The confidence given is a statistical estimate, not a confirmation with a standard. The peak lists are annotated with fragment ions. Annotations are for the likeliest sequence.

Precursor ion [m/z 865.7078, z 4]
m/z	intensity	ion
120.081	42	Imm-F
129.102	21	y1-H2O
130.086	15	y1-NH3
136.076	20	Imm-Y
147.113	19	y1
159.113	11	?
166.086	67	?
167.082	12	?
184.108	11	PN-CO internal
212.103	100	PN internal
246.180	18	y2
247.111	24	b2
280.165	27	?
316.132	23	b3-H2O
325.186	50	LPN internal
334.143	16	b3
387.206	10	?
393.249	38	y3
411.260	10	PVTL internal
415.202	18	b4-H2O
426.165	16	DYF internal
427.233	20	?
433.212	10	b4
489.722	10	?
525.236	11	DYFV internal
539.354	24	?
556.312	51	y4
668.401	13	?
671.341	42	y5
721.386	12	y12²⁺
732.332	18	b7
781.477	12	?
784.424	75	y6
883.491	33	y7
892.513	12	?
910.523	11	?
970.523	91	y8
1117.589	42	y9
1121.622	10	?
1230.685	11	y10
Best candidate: VM(+15.99)SVGQNYTIELEKPVTLPNLFSVIDYFVK
Estimated confidence: 0.99
Modifications: oxidation on M2 | Monoisotopic mass: 3458.8047 Da | Precursor mass error: -0.8 ppm | Intensity explained: 78% | Cleavages seen: 15 of 29 | Source protein: Signal-transducing adaptor protein 1 (STAP1, Q9ULZ2) | Residues: 229-258 | Protein's organism: Homo sapiens | Order not fixed by the main ion series: V1-M2, G5-N7, Y8-L18, P19-N20

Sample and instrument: organism=Homo sapiens. The digesting enzyme was trypsin. Fragmentation method: HCD.